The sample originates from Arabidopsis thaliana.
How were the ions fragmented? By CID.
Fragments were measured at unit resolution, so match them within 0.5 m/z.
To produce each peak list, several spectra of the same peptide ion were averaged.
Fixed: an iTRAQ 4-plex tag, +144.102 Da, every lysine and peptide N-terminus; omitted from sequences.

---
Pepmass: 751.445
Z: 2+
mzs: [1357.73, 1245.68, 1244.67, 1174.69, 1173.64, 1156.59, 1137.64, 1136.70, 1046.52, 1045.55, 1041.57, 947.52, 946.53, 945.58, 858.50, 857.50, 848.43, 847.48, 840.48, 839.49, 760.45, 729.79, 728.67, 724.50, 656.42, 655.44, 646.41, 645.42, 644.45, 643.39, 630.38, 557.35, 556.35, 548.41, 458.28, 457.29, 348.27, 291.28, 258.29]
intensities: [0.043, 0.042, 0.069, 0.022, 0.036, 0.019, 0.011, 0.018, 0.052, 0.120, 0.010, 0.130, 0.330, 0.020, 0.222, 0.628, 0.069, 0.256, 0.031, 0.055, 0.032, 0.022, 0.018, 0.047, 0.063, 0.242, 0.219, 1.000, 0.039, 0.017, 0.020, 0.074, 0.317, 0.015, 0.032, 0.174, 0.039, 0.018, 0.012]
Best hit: LAQVVSDPSLGK
Estimated confidence: near certain
Modified residues: only the fixed ones; Elemental formula: C61[13C]6H116N16[15N]2O20; Bonds covered: 11 of 11; Source protein: Protochlorophyllide reductase C, chloroplastic (PORC, O48741); Position in protein: 348-359; Taxon: Arabidopsis thaliana; Residues whose order the peaks leave open: none
Peak annotations: 645.42 y5; 857.50 b7; 946.53 y8; 556.35 b4; 847.48 y7; 655.44 b5; 858.50 b7 isotope; 646.41 y5 isotope; 457.29 b3; 947.52 y8 isotope; 1045.55 y9; 557.35 b4 isotope; 848.43 y7 isotope; 1244.67 y11; 656.42 b5 isotope; 839.49 b7-H2O; 1046.52 y9 isotope; 724.50 b6-H2O; 1245.68 y11 isotope; 348.27 y2; 1173.64 y10; 760.45 y6; 458.28 b3 isotope; 1174.69 y10 isotope; 1156.59 y10-NH3; 291.28 y1; 1136.70 b10-H2O; 548.41 y4; 258.29 b1; 1041.57 b9